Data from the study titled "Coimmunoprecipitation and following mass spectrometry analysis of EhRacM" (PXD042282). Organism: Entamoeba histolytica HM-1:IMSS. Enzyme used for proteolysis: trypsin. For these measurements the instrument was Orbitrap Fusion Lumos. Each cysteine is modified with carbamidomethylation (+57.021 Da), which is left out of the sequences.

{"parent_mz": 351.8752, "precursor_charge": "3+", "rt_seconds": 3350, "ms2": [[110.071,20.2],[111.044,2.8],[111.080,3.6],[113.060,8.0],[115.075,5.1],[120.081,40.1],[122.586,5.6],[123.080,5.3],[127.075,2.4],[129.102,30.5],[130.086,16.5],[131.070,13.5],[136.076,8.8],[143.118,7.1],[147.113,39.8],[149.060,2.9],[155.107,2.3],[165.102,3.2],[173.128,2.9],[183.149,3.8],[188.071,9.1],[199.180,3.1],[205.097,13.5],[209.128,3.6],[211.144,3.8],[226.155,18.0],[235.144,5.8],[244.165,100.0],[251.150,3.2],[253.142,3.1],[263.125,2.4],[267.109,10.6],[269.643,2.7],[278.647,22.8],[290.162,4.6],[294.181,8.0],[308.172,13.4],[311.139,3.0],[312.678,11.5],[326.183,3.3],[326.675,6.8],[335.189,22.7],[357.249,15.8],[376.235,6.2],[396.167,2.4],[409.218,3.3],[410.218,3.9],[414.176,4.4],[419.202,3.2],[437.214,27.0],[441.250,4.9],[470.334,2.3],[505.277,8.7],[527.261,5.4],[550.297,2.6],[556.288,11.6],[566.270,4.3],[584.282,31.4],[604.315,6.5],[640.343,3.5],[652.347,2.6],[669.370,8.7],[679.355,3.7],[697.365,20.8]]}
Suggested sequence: GLHEFLIPK - 99%
Mods: none | Molecular formula: C51H80N12O12 | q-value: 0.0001 | From protein: phosphatidylinositol 3-kinase (EHI_095130, C4M4S6) | Stretches of unproven order: G1-H3
Interpreted peaks:
110.07 → immonium H
120.08 → immonium F
122.59 → y2 2+
129.10 → y1-H2O
130.09 → y1-NH3
143.12 → a2
147.11 → y1
183.15 → internal-IP-CO
211.14 → internal-IP
226.16 → y2-H2O
244.17 → y2
251.15 → internal-LH
267.11 → internal-HE
290.16 → b3-H2O
308.17 → b3
357.25 → y3
396.17 → internal-HEF-H2O
409.22 → a4
414.18 → internal-HEF
419.20 → b4-H2O
437.21 → b4
470.33 → y4
527.26 → internal-LHEF
556.29 → a5
566.27 → b5-H2O
584.28 → b5
669.37 → a6
679.36 → b6-H2O
697.37 → b6